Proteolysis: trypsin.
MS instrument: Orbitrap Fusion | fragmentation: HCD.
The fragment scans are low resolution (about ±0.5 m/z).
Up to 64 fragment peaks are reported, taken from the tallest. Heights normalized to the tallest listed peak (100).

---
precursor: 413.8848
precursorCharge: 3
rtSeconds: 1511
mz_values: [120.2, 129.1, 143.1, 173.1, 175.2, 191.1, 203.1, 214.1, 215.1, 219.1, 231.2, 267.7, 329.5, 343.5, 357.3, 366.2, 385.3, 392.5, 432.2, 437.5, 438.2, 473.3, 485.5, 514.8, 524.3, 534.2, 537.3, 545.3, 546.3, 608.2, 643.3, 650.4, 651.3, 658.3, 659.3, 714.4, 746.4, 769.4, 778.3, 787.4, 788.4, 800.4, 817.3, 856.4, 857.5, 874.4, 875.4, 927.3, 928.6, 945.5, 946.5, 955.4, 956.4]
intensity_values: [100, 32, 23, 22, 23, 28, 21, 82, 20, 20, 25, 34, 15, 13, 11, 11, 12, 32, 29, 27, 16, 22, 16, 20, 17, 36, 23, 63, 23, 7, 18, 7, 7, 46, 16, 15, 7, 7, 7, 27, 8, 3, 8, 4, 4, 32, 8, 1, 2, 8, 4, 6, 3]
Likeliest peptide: FM[Oxidation]ASEIIREK - 99%
Mods: oxidation on M2
Precursor mass error: -0.3 ppm
Share of listed intensity explained: 43%
Marked peaks: 120.2: imm. F, 129.1: y1-H2O, 329.5: y5²⁺, 366.2: b3, 385.3: y6-H2O²⁺, 432.2: y3, 473.3: y8²⁺, 545.3: y4, 546.3: y4+i, 658.3: y5, 659.3: y5+i, 769.4: y6-H2O, 787.4: y6, 788.4: y6+i, 856.4: y7-H2O, 874.4: y7, 875.4: y7+i, 945.5: y8